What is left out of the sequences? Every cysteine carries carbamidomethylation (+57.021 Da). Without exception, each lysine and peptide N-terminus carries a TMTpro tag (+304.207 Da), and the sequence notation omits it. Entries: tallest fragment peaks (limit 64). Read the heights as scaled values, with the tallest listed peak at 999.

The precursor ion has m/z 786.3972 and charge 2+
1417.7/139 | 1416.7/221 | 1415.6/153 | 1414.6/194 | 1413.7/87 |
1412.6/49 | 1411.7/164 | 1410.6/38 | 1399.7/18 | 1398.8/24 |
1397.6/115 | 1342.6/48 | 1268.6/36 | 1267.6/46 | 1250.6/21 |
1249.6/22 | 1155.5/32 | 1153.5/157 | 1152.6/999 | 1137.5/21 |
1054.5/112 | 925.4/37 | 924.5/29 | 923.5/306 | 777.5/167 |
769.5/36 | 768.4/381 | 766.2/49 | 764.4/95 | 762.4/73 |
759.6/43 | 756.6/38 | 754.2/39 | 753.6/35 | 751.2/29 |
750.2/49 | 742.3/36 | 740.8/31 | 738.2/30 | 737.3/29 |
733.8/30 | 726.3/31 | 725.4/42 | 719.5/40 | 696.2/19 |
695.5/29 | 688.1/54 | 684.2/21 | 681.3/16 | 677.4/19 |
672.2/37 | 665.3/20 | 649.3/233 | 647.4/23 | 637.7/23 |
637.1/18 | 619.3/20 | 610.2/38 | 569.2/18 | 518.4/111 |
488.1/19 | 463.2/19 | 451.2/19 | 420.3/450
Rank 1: DGGDLYETIER
P(correct): 99%
Mods: only the fixed ones | Molecular formula: C61[13C]7H107N15[15N]2O25 | Precursor error: -0.1 ppm | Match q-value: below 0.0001 | Taxon: Streptomyces formicae | Order taken from the database: G2-D4
Assignments: 518.4 = y4; 647.4 = y5; 923.5 = y7; 1152.6 = y10; 420.3 = b1; 649.3 = b4; 762.4 = b5; 925.4 = b6; 1054.5 = b7; 1155.5 = b8; 1268.6 = b9; 1397.6 = b10; 777.5 = p-H2O^2+; 924.5 = y7 iso1; 1153.5 = y10 iso1; 1398.8 = b10 iso1

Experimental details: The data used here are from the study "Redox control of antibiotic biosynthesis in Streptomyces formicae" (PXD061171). The analysed material came from Streptomyces formicae. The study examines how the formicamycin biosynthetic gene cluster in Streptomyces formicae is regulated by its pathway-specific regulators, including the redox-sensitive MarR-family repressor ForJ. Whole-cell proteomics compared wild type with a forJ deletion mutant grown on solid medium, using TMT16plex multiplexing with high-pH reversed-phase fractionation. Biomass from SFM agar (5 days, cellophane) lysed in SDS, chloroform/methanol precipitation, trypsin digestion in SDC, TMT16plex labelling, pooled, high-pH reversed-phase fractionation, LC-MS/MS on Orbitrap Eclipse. Experimental condition: material: whole-cell biomass; medium: SFM agar; time: 5 days growth. Cleaved with trypsin. How were the spectra acquired? On Orbitrap Eclipse, using CID. The fragment scans are low resolution (about ±0.5 m/z).